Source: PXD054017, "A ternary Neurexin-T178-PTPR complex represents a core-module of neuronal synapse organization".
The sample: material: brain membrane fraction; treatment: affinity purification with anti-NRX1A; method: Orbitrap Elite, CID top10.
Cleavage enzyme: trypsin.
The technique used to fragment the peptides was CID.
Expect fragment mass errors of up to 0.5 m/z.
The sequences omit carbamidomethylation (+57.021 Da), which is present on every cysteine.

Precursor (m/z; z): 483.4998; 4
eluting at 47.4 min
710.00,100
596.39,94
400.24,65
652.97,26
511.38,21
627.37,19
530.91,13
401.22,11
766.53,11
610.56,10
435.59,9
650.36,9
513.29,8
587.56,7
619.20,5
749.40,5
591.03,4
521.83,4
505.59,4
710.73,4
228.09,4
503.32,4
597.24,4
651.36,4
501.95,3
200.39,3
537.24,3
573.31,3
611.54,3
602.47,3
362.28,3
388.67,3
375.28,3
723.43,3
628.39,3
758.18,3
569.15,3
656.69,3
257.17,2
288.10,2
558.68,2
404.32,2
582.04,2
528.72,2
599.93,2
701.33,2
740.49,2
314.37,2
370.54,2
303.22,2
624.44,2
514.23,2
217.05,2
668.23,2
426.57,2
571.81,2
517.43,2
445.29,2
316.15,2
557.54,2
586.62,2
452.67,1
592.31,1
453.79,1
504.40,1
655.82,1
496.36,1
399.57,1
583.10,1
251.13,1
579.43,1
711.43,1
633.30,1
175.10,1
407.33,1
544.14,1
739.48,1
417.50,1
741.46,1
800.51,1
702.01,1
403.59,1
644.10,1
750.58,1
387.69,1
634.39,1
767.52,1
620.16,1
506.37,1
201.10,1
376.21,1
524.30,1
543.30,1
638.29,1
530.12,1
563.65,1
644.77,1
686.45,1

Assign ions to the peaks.
y3 400.24; y4 513.29; y5 627.37; y6 740.49; b5 619.20; b9 2+ 530.91; b10 2+ 596.39; b11 2+ 652.97; b11 3+ 435.59; b12 2+ 710.00; b13 2+ 766.53; b13 3+ 511.38; y6-NH3 723.43; y3 iso1 401.22; y4 iso1 514.23; b5 iso1 620.16; y5 iso1 628.39

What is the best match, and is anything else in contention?
NKNDFKPDTMINLPQR
Chance of being right: 0.99

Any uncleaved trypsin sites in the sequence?
The peptide has 1, after K2.

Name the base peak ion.
The signal at m/z 710.00 is annotated b12 2+: the first 12 residues (NKNDFKPDTMIN), charge 2+.

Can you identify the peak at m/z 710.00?
Identity of m/z 710.00: b12 2+ - the first 12 residues (NKNDFKPDTMIN), charge 2+.